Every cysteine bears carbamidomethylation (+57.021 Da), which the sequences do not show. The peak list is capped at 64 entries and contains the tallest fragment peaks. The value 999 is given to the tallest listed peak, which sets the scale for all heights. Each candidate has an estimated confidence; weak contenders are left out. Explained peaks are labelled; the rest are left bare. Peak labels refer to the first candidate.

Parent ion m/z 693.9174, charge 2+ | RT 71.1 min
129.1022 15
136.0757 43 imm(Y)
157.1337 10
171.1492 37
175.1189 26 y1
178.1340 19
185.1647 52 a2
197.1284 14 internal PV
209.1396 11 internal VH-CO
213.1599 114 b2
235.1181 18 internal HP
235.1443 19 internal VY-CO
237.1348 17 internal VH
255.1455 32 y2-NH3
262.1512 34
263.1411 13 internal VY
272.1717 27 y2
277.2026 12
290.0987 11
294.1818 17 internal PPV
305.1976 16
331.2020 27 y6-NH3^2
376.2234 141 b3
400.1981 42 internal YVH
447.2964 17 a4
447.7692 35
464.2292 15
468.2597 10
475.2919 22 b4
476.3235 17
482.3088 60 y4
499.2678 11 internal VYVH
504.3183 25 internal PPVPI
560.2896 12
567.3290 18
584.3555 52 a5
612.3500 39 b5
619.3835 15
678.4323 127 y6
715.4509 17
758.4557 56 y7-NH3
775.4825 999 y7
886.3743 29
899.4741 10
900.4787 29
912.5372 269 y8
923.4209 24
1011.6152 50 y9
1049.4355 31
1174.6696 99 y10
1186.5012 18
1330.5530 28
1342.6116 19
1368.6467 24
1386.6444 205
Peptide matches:
* IVYVHPPVPIPR (0.99)
Modified residues: none; Calculated mass: 1385.8183 Da; Mass error: +1.4 ppm; Explained intensity: 77%; Bond coverage: 8 of 11; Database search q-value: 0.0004; Protein match: Uncharacterized protein (g.1235, A0A1B6H1B5); Observed mass: 1385.820 Da; Order not shown by the fragments: I1-V2, P7-V8, P9-I10

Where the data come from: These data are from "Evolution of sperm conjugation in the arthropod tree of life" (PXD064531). Experimental condition: organism: Cuerna striata; material: spermatostyles (pooled from several males); extract: SDS-PAGE gel slice, in-gel tryptic digest; fraction: gel slice 2. Protease used: trypsin. Acquisition was done on Orbitrap Fusion Lumos.